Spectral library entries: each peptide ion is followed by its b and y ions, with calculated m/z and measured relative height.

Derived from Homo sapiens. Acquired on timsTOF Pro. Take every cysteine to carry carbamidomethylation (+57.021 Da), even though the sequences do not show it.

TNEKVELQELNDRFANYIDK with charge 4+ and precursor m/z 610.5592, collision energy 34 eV
684.849 (100) = y11++;
473.235 (87) = b4;
869.942 (73) = y14++;
813.400 (67) = y13++;
749.370 (63) = y12++;
870.436 (56) = y7;
785.397 (54) = b13++;
572.304 (50) = b5;
951.471 (36) = b16++;
701.346 (34) = b6;
1026.537 (33) = y8;
628.307 (14) = y10++

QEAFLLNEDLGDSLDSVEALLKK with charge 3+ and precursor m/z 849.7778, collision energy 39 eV
476.214 (100) = b4;
744.419 (94) = y14++;
923.476 (89) = y17++;
945.468 (86) = b8;
687.877 (81) = y13++;
601.853 (77) = y11++;
801.933 (77) = y15++;
980.018 (70) = y18++;
1002.583 (64) = y9;
1173.579 (60) = b10;
659.367 (59) = y12++;
1036.560 (48) = y19++;
1115.667 (46) = y10;
572.413 (42) = y5;
1060.495 (37) = b9;
701.456 (34) = y6;
1317.726 (33) = y12

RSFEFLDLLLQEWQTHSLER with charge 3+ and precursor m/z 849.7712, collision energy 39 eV
617.845 (100) = b10++;
593.286 (63) = y9++;
746.396 (62) = b12++;
657.315 (57) = y10++;
504.278 (56) = y4;
1234.683 (52) = b10;
667.320 (48) = b5;
417.246 (45) = y3;
1122.576 (36) = b18++;
742.384 (36) = y6;
1008.515 (28) = b8;
1056.522 (26) = y8;
870.443 (26) = y7;
1121.599 (16) = b9;
895.431 (7) = b7

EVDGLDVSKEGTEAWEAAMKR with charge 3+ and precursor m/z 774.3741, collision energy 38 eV
891.451 (100) = y7;
481.747 (81) = y8++;
797.388 (81) = y14++;
846.922 (79) = y15++;
1047.002 (72) = y19++;
576.329 (72) = y5;
434.254 (70) = y3;
989.489 (67) = y18++;
615.796 (64) = b12++;
344.145 (58) = b3;
705.371 (57) = y6;
505.292 (52) = y4;
960.978 (49) = y17++;
904.436 (47) = y16++;
629.278 (40) = b6;
815.378 (34) = b8;
229.118 (30) = b2

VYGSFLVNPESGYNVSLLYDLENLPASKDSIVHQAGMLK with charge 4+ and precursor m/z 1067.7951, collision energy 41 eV
667.345 (100) = b6;
1165.096 (88) = y21++;
1083.565 (81) = y20++;
904.988 (79) = y17++;
407.193 (76) = b4;
1278.181 (71) = y23++;
766.413 (66) = b7;
554.261 (58) = b5;
1221.639 (53) = y22++;
880.456 (47) = b8;
791.424 (45) = y15++;
883.482 (36) = y8;
707.380 (23) = y13++

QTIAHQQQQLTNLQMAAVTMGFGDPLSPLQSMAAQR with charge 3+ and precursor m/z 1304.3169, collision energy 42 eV
1001.520 (100) = y9;
1119.062 (80) = b20++;
1003.018 (78) = b18++;
414.235 (77) = b4;
649.848 (76) = y12++;
1003.495 (69) = y19++;
663.324 (65) = y6;
1260.624 (59) = y24++;
445.252 (52) = y4;
953.484 (52) = b17++;
374.215 (44) = y3;
1053.542 (41) = b19++;
1307.131 (36) = b24++;
1088.552 (31) = y10;
679.352 (30) = b6;
903.437 (25) = y17++;
1470.737 (17) = y14;
1298.688 (8) = y12

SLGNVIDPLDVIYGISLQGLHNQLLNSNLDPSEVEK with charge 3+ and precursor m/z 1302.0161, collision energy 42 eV
1236.683 (100) = b12;
699.367 (90) = b7;
1391.224 (72) = y25++;
471.256 (70) = b5;
584.340 (66) = b6;
1123.599 (40) = b11;
1224.640 (8) = y22++

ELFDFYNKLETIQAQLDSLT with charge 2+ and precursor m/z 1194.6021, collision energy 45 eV
676.351 (100) = y6;
435.209 (52) = y4;
652.298 (34) = b5;
1331.705 (32) = y12;
1170.583 (28) = b9;
548.293 (24) = y5;
875.447 (23) = y8;
988.531 (21) = y9;
747.388 (16) = y7;
1218.621 (10) = y11;
815.361 (5) = b6

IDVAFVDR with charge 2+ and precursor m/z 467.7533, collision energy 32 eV
607.320 (100) = y5;
389.214 (85) = y3;
536.283 (74) = y4;
821.415 (49) = y7;
706.388 (42) = y6

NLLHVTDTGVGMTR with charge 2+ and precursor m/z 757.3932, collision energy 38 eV
276.167 (100) = y2;
464.229 (87) = y4;
1286.652 (74) = y12;
620.318 (69) = y6;
937.441 (66) = y9;
478.277 (63) = b4;
721.366 (61) = y7;
1173.568 (60) = y11;
678.393 (56) = b6;
1050.558 (49) = b10;
836.393 (48) = y8;
1036.509 (48) = y10;
894.468 (31) = b8

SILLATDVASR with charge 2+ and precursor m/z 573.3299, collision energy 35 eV
719.368 (100) = y7;
648.331 (62) = y6;
427.292 (61) = b4;
314.207 (58) = b3;
547.283 (58) = y5;
945.536 (54) = y9;
432.257 (51) = y4;
832.452 (37) = y8